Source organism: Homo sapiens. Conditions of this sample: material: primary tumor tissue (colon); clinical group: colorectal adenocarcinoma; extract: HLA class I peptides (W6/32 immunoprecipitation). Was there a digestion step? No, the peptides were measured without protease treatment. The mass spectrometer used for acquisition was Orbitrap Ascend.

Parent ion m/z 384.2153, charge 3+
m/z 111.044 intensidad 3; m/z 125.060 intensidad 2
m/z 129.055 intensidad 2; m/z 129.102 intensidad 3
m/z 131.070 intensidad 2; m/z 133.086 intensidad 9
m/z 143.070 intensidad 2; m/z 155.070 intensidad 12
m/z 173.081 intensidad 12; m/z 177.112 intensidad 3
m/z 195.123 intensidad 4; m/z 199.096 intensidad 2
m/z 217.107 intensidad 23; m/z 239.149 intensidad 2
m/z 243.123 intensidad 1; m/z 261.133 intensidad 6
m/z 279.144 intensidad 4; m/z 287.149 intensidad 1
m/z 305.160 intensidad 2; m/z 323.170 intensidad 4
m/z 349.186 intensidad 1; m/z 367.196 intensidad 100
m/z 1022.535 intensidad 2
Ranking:
1) KPKMNYEKL - 0.90
Modifications: none
Elemental formula: C52H87N13O14S
Precursor mass error: +2.1 ppm
Cleavages seen: 2 of 8
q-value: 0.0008
Ion assignments: y(3)²⁺ +EKL (195.123) | y(8) (1022.535)